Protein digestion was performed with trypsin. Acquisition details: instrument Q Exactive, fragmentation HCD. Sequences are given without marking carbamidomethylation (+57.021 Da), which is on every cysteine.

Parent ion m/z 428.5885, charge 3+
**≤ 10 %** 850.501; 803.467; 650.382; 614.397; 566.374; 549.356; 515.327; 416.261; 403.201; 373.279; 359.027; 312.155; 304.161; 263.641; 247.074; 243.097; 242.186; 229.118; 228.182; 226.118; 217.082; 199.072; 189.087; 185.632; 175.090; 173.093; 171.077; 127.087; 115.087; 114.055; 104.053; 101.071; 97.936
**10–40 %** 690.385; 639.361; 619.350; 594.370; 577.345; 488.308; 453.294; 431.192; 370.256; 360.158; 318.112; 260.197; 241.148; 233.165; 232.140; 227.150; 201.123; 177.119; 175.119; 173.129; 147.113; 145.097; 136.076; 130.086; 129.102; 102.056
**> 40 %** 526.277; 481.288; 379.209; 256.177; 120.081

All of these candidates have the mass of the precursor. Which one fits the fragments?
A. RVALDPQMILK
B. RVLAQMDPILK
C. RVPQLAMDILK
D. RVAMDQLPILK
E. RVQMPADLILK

Choice C, RVPQLAMDILK. Counting the matched b and y ions gives 4 for A, 4 for B, 12 for C, 4 for D and 4 for E.

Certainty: 0.99
Annotation:
| m/z | ion |
|---|---|
| 101.071 | immonium Q |
| 104.053 | immonium M |
| 120.081 | b2-NH3++ |
| 129.102 | y1-H2O |
| 130.086 | y1-NH3 |
| 147.113 | y1 |
| 177.119 | b3++ |
| 201.123 | int DI-CO |
| 226.118 | int PQ |
| 228.182 | a2 |
| 229.118 | int DI |
| 232.140 | b4-H2O++ |
| 241.148 | b4++ |
| 242.186 | y2-H2O |
| 247.074 | int MD |
| 256.177 | b2 |
| 260.197 | y2 |
| 318.112 | int AMD |
| 360.158 | int MDI |
| 373.279 | y3 |
| 453.294 | a4 |
| 481.288 | b4 |
| 488.308 | y4 |
| 566.374 | a5 |
| 577.345 | b5-NH3 |
| 594.370 | b5 |
| 619.350 | y5 |
| 690.385 | y6 |
| 803.467 | y7 |